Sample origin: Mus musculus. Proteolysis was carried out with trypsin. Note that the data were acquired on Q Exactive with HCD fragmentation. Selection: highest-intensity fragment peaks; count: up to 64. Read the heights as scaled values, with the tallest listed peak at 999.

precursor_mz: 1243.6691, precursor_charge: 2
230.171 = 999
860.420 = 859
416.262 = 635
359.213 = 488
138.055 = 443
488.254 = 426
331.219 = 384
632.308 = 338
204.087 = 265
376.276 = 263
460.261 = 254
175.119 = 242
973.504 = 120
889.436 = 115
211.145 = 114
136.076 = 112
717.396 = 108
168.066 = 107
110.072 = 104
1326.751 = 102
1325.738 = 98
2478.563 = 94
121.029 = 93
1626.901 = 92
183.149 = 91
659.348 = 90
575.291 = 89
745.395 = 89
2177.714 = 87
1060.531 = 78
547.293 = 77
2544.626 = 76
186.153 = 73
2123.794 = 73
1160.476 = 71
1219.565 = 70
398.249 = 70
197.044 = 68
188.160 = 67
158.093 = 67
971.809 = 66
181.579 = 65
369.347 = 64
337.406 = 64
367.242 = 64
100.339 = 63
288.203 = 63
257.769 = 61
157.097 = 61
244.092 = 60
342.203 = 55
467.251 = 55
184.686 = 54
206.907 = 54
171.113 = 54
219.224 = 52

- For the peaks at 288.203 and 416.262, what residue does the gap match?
  gap=128.059; residue=glutamine (Q); residue mass=128.059

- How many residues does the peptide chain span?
  It has 20 residues.

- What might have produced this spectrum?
  (tmt)-EESGLDLSTPILITEQDQIR
Probability correct: 0.99

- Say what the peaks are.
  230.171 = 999 [whole tag]
860.420 = 859 [b6]
416.262 = 635 [y3]
359.213 = 488 [b1]
138.055 = 443 [none]
488.254 = 426 [b2]
331.219 = 384 [a1]
632.308 = 338 [b4]
204.087 = 265 [none]
376.276 = 263 [none]
460.261 = 254 [a2]
175.119 = 242 [y1]
973.504 = 120 [b7]
889.436 = 115 [y7]
211.145 = 114 [int(PI)]
136.076 = 112 [none]
717.396 = 108 [a5]
168.066 = 107 [none]
110.072 = 104 [none]
1326.751 = 102 [y11 M+1]
1325.738 = 98 [y11]
2478.563 = 94 [none]
121.029 = 93 [none]
1626.901 = 92 [y14]
183.149 = 91 [int(PI-CO)]
659.348 = 90 [y5]
575.291 = 89 [b3]
745.395 = 89 [b5]
2177.714 = 87 [none]
1060.531 = 78 [b8]
547.293 = 77 [a3]
2544.626 = 76 [none]
186.153 = 73 [none]
2123.794 = 73 [none]
1160.476 = 71 [none]
1219.565 = 70 [none]
398.249 = 70 [y3-H2O]
197.044 = 68 [none]
188.160 = 67 [none]
158.093 = 67 [y1-NH3]
971.809 = 66 [none]
181.579 = 65 [none]
369.347 = 64 [none]
337.406 = 64 [none]
367.242 = 64 [none]
100.339 = 63 [none]
288.203 = 63 [y2]
257.769 = 61 [none]
157.097 = 61 [none]
244.092 = 60 [int(QD)]
342.203 = 55 [int(LDL)]
467.251 = 55 [none]
184.686 = 54 [none]
206.907 = 54 [none]
171.113 = 54 [int(GL)]
219.224 = 52 [none]

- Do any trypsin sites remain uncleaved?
  The peptide contains none.

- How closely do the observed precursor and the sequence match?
  Error +4.9 ppm vs. calculated m/z 1243.6630.